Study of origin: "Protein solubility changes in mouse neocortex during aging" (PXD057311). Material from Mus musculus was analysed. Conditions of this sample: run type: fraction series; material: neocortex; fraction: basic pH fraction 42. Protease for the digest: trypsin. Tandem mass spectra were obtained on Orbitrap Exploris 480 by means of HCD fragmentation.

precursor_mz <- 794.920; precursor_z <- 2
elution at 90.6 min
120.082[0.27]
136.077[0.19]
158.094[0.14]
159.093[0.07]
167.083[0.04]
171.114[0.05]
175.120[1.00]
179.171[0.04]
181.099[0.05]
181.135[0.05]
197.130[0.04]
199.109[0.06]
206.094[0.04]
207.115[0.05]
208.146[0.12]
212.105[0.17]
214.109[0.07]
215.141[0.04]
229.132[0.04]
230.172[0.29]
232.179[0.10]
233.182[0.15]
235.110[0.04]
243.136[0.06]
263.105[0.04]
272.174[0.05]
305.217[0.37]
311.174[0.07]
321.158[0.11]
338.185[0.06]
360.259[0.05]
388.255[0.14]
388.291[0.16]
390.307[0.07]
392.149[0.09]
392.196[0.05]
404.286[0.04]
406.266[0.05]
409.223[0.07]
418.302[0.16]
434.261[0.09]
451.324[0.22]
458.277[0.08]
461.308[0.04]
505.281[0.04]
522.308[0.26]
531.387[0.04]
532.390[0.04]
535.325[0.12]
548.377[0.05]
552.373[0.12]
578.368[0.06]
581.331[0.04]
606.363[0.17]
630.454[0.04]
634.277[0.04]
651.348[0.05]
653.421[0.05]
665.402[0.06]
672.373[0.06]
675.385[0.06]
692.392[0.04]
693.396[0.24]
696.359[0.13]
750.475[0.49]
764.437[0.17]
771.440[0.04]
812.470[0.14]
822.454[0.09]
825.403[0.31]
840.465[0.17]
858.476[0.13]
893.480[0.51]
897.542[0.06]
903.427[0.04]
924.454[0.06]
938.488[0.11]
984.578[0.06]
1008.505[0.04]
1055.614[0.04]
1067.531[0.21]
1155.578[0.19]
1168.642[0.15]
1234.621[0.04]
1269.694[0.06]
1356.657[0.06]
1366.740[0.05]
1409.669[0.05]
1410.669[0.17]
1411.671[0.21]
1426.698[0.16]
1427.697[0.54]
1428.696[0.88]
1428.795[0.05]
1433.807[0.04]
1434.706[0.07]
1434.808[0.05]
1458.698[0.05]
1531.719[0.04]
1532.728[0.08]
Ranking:
  [+304.2071]-EFDEIELAYR	very strong, 99%
Modified residues: a TMTpro tag on the N-terminus
Calculated mass: 1587.8105 Da
Intensity explained: 36%
Bonds covered: 9 of 9
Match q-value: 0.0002
Source protein: Glutamate receptor ionotropic, NMDA 2B (Grin2b, Q01097)
Organism: Mus musculus
Observed mass: 1587.825 Da
Order not fixed by the main ion series: none
Fragment matches: 120.08: F immonium; 136.08: Y immonium; 158.09: y1-NH3; 175.12: y1; 305.22: intact tag; 321.16: y2-NH3; 338.19: y2; 392.15: internal FDE; 392.20: y3-NH3; 406.27: a1; 409.22: y3; 434.26: b1; 505.28: y4-NH3; 522.31: y4; 581.33: b2; 651.35: y5; 696.36: b3; 764.44: y6; 825.40: b4; 893.48: y7; 938.49: b5; 1008.51: y8; 1067.53: b6; 1155.58: y9